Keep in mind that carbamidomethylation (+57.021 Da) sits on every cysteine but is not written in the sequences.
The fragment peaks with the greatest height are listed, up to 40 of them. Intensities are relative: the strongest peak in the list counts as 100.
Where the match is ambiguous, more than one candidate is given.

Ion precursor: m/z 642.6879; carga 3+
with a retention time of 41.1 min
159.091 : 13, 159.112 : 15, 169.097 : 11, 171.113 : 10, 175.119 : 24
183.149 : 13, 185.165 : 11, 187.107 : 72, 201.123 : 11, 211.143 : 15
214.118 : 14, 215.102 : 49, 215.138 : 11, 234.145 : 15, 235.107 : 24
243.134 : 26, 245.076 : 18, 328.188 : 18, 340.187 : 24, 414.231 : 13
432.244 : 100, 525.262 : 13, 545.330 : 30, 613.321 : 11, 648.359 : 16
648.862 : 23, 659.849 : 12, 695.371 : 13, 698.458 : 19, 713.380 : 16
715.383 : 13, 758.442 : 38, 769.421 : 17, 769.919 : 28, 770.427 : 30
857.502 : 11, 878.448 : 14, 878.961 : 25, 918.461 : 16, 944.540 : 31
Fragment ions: 183.15 [int PL-28], 187.11 [a(2)], 211.14 [int PL], 214.12 [int VN], 215.10 [b(2)], 215.14 [int IE-28], 234.15 [y(2)], 243.13 [int IE], 328.19 [b(3)], 340.19 [int IEP], 414.23 [y(4)-18], 432.24 [y(4)], 545.33 [y(5)], 613.32 [int PLESVS], 758.44 [y(7)], 857.50 [y(8)], 944.54 [y(9)]
Assignment: DVIEPLESVSVNVIPTSK
Certainty: fairly confident, 90%
Calculated monoisotopic mass: 1925.0357 Da
Precursor error: +3.2 ppm
Matched intensity: 56%
Order not fixed by the main ion series: D1-V2, E4-V9, N12-V13, P15-T16, S17-K18

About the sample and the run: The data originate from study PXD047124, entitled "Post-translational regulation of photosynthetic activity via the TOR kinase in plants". The sample was prepared from Nicotiana benthamiana. Experimental condition: material: leaf; treatment: biotin labelling; time: 30 min; extract: streptavidin enrichment of biotinylated proteins. For digestion, trypsin was used. Instrument used: Q Exactive. Fragmentation used: HCD.